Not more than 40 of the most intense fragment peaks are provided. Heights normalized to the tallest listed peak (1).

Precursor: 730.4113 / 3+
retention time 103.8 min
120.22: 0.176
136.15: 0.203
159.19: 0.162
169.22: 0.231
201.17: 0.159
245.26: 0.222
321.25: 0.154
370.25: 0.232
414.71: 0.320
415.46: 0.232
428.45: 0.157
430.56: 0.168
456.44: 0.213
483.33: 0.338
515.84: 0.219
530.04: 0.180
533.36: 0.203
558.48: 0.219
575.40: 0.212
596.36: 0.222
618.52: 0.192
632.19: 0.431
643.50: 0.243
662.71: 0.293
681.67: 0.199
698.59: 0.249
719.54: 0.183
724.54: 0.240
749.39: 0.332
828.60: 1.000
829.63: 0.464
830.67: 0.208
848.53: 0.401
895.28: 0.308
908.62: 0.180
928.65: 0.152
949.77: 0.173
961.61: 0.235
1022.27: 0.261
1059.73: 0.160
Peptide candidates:
1. FGPVM(ox)LLHFGFVPVVVISSK (prob. 0.90)
Calculated monoisotopic mass: 2188.2119 Da
Precursor mass error: +0.1 ppm
Order not shown by the fragments: F1-G2, P3-V4, M5-H8, F11-V12, P13-V15, V16-I17
Annotation:
120.22,imm F
321.25,y_3
414.71,y_8(2+)
456.44,b_8(2+)
530.04,b_9(2+)
533.36,y_5
558.48,b_10(2+)
632.19,b_11(2+) or y_6
662.71,y_18(3+)
681.67,b_12(2+) or y_19(3+)
724.54,precursor-H2O(3+)
828.60,y_8
829.63,y_8 13C
895.28,y_16(2+)
1022.27,b_19(2+)

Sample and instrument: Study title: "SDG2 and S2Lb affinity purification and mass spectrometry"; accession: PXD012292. The biological material was derived from Arabidopsis thaliana. Affinity purification-mass spectrometry was used to identify proteins interacting with the Arabidopsis histone H3K4 methyltransferase SDG2 and the COMPASS-like subunit S2Lb. Immunoprecipitates from myc-SDG2 and S2Lb-GFP expressing seedlings were compared with wild-type seedling controls across biological replicates. Recorded for this sample: material: seedlings; time: 10 days old. Digestion of the proteins employed trypsin. Measurements were performed with Orbitrap Fusion as the instrument. Fragment tolerance: 0.5 m/z.